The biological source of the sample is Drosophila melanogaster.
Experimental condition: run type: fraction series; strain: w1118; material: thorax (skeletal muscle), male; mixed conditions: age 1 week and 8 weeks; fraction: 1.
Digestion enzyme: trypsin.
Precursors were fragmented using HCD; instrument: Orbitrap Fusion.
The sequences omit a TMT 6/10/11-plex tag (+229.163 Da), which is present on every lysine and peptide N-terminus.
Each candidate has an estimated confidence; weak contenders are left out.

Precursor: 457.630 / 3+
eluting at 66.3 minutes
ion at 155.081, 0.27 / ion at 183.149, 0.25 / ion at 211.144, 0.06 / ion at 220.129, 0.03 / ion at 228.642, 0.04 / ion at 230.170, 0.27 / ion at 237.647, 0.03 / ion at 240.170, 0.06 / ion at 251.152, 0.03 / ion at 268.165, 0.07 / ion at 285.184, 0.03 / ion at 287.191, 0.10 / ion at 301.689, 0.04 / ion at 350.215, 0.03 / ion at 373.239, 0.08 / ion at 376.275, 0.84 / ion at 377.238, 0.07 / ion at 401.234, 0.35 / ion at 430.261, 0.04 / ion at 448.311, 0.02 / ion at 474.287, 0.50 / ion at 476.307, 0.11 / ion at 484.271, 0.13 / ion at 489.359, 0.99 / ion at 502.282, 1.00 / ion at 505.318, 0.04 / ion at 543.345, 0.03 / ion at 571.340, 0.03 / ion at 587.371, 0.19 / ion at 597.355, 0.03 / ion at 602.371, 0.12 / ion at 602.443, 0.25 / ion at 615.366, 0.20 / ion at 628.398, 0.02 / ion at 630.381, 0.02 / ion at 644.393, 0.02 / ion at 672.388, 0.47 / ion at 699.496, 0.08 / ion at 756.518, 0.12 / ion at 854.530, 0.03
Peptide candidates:
* GNTIGPIIK 0.99
Elemental formula: C57[13C]8H113N13[15N]2O16; Theoretical neutral mass: 1369.8699 Da; Intensity explained: 89%; Bond coverage: 8 of 8; Stretches of unproven order: none
Explained peaks:
ion at 155.081, 0.27 (int GP) / ion at 183.149, 0.25 (int PI-CO) / ion at 211.144, 0.06 (int PI) / ion at 220.129, 0.03 (?) / ion at 228.642, 0.04 (?) / ion at 230.170, 0.27 (cleaved tag) / ion at 237.647, 0.03 (?) / ion at 240.170, 0.06 (?) / ion at 251.152, 0.03 (?) / ion at 268.165, 0.07 (int IGP) / ion at 285.184, 0.03 (?) / ion at 287.191, 0.10 (b1) / ion at 301.689, 0.04 (?) / ion at 350.215, 0.03 (?) / ion at 373.239, 0.08 (a2) / ion at 376.275, 0.84 (y1) / ion at 377.238, 0.07 (?) / ion at 401.234, 0.35 (b2) / ion at 430.261, 0.04 (?) / ion at 448.311, 0.02 (?) / ion at 474.287, 0.50 (a3) / ion at 476.307, 0.11 (?) / ion at 484.271, 0.13 (b3-H2O) / ion at 489.359, 0.99 (y2) / ion at 502.282, 1.00 (b3) / ion at 505.318, 0.04 (?) / ion at 543.345, 0.03 (?) / ion at 571.340, 0.03 (?) / ion at 587.371, 0.19 (a4) / ion at 597.355, 0.03 (b4-H2O) / ion at 602.371, 0.12 (?) / ion at 602.443, 0.25 (y3) / ion at 615.366, 0.20 (b4) / ion at 628.398, 0.02 (?) / ion at 630.381, 0.02 (?) / ion at 644.393, 0.02 (a5) / ion at 672.388, 0.47 (b5) / ion at 699.496, 0.08 (y4) / ion at 756.518, 0.12 (y5) / ion at 854.530, 0.03 (?)